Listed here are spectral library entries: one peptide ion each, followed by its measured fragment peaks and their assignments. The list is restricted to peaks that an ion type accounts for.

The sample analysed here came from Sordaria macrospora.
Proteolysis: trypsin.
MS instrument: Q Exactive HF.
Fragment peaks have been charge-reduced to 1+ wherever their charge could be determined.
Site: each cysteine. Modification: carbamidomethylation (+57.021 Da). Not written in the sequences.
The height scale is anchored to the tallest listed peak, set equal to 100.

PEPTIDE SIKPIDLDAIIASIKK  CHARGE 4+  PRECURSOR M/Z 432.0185
129.1024 71 <y1-H2O>, 130.0864 3 <y1-NH3>, 147.1130 8 <y1>, 157.1337 18 <AI-CO internal>, 159.0763 10 <AS internal>, 173.1286 81 <a2>, 183.1132 3 <b2-H2O>, 185.1283 10 <AI internal>
187.0716 10 <DA internal>, 199.1809 10 <II-CO internal>, 201.1234 28 <b2>, 226.1552 3 <KP internal>, 227.1755 5 <II internal>, 229.1186 15 <ID internal>, 242.1862 9 <IK internal>, 254.1500 13 <IAS-H2O internal>
257.1972 4 <y2-H2O>, 272.1609 12 <IAS internal>, 275.2078 27 <y2>, 300.1555 20 <LDA internal>, 326.1710 17 <PID internal>, 329.2180 4 <b3>, 339.2397 9 <IKP internal>, 344.1451 7 <DLD internal>
385.2469 6 <IIAS internal>, 388.2922 7 <y3>, 413.2396 4 <LDAI internal>, 415.1837 5 <DLDA internal>, 426.2710 5 <b4>, 439.2545 4 <PIDL internal>, 454.2658 29 <KPID internal>, 475.3244 32 <y4>
479.7988 5 <y9++>, 511.3604 16 <a5>, 528.3520 5 <y5-H2O>, 539.3546 7 <b5>, 546.3615 90 <y5>, 554.2866 9 <PIDLD internal>, 625.3187 4 <PIDLDA internal>, 641.4355 4 <y6-H2O>
654.3825 45 <b6>, 659.4461 100 <y6>, 772.5305 26 <y7>, 843.5676 14 <y8>, 882.4942 18 <b8>, 953.5288 11 <b9>, 958.5989 7 <y9>
ID confidence: very strong

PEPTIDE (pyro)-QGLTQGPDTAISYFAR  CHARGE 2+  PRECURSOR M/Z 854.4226
187.1436 2 <LT-CO internal>, 197.1281 3 <LT-H2O internal>, 212.1025 5 <TQ-H2O internal>, 213.0864 3 <PD internal>, 215.1393 3 <LT internal>, 230.1134 7 <TQ internal>, 246.1555 4 <y2>, 254.1490 6 <a3>
282.1435 6 <b3>, 355.1973 3 <a4>, 365.1811 27 <b4-H2O>, 383.1912 18 <b4>, 393.2240 9 <y3>, 400.2164 3 <GLTQ internal>, 493.2395 8 <b5-H2O>, 511.2526 3 <b5>
551.2468 3 <b6-NH3>, 556.2879 8 <y4>, 568.2713 17 <b6>, 643.3198 31 <y5>, 756.4020 18 <y6>, 827.4440 15 <y7>, 863.3890 2 <b9-H2O>, 881.3987 2 <b9>
928.4890 14 <y8>, 934.4280 3 <b10-H2O>, 1043.5166 4 <y9>, 1122.5482 2 <y10-H2O>, 1140.5667 45 <y10>, 1197.5881 100 <y11>, 1307.6371 10 <y12-H2O>, 1308.6174 5 <y12-NH3>
1325.6565 3 <y12>
ID confidence: very strong

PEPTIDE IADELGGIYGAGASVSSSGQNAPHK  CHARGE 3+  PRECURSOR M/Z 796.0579
185.1291 10 <b2>, 187.0715 7 <AD internal>, 216.0979 12 <GAS internal>, 228.1344 8 <LGG internal>, 245.0761 14 <DE internal>, 300.1553 17 <b3>, 316.1136 14 <ADE internal>, 334.1757 8 <GIY internal>
358.1598 11 <DEL internal>, 381.2246 34 <y3>, 401.2005 9 <a4>, 429.1977 28 <b4>, 452.2571 8 <y4>, 542.2835 6 <b5>, 656.3221 11 <b7>, 751.3875 15 <y7>
838.4183 21 <y8>, 922.9526 10 <y20++>, 925.4504 33 <y9>, 1012.4831 100 <y10>, 1111.5522 16 <y11>, 1198.5817 53 <y12>, 1269.6270 9 <y13>, 1326.6378 23 <y14>
1397.6632 7 <y15>, 1454.6959 32 <y16>, 1617.7639 30 <y17>, 1787.8712 8 <y19>
ID confidence: very strong

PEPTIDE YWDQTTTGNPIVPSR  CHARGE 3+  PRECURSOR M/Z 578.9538
136.0759 48 <imm(Y)>, 158.0928 5 <y1-NH3>, 159.0920 11 <imm(W)>, 169.1335 7 <VP-CO internal>, 175.1195 30 <y1>, 183.1494 18 <PI-CO internal>, 185.0925 5 <PS internal>, 197.1283 11 <VP internal>
211.1444 11 <PI internal>, 310.2126 6 <PIV internal>, 322.1544 17 <a2>, 342.1765 9 <y3-NH3>, 350.1502 14 <b2>, 359.2036 54 <y3>, 458.2719 64 <y4>, 465.1766 5 <b3>
571.3591 25 <y5>, 668.4107 100 <y6>, 839.4697 5 <y8>
ID confidence: very strong